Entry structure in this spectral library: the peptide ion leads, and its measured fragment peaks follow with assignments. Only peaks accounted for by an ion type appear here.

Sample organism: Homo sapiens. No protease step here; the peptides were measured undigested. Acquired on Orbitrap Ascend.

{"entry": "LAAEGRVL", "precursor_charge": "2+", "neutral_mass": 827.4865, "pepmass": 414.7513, "msms": [[157.134, 22, "a2"], [173.092, 3, "AE-28 internal"], [185.129, 13, "b2"], [201.087, 2, "AE internal"], [444.293, 28, "y4"], [555.325, 3, "y5-18"], [573.336, 23, "y5"], [644.373, 100, "y6"], [697.398, 2, "b7"], [715.410, 55, "y7"]]}
Estimated confidence: secure, 98%

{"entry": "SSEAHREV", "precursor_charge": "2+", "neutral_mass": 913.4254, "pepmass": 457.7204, "msms": [[110.071, 5, "immonium H"], [147.077, 11, "a2"], [157.061, 7, "b2-18"], [175.072, 7, "b2"], [189.087, 3, "SE-28 internal"], [199.071, 4, "SE-18 internal"], [217.082, 3, "SE internal"], [229.119, 2, "y2-18"], [286.104, 14, "b3-18"], [304.114, 4, "b3"], [390.177, 3, "b7-18^2"], [403.230, 17, "y3"], [405.200, 3, "y7-18^2"], [494.247, 2, "EAHR internal"], [540.289, 55, "y4"], [611.326, 78, "y5"], [722.359, 31, "y6-18"], [740.369, 59, "y6"], [827.403, 35, "y7"], [914.433, 100, "parent"]]}
Estimated confidence: secure, 99%

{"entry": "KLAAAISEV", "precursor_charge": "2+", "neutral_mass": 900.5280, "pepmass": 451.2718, "msms": [[118.086, 32, "y1"], [229.119, 61, "y2-18"], [316.151, 14, "y3-18"], [327.204, 27, "LAAA internal"], [334.162, 13, "y3"], [384.262, 13, "b4"], [455.299, 77, "b5"], [540.387, 28, "a6"], [568.383, 89, "b6"], [637.405, 72, "b7-18"], [655.415, 58, "b7"], [756.461, 13, "a8"], [766.449, 25, "b8-18"], [784.458, 100, "b8"]]}
Estimated confidence: secure, 98%

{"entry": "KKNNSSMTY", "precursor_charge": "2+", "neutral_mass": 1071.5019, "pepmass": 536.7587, "msms": [[136.076, 9, "immonium Y"], [182.081, 16, "y1"], [257.197, 2, "b2"], [265.118, 3, "y2-18"], [283.129, 25, "y2"], [572.314, 3, "b5"], [659.347, 4, "b6"], [772.379, 3, "b7-18"], [773.364, 7, "b7-17"], [790.388, 33, "b7"], [863.442, 8, "a8"], [873.425, 19, "b8-18"], [874.416, 4, "b8-17"], [891.437, 31, "b8"], [944.413, 3, "y8"], [1072.510, 100, "parent"]]}
Estimated confidence: secure, 99%

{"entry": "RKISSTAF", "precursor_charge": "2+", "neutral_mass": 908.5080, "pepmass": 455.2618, "msms": [[120.081, 43, "immonium F"], [166.087, 50, "y1"], [237.124, 21, "y2"], [398.287, 7, "b3"], [485.320, 8, "b4"], [554.343, 7, "b5-18"], [572.353, 12, "b5"], [645.405, 22, "a6"], [655.389, 23, "b6-18"], [673.400, 31, "b6"], [716.442, 76, "a7"], [726.427, 24, "b7-18"], [744.437, 79, "b7"], [909.517, 100, "parent"]]}
Estimated confidence: secure, 99%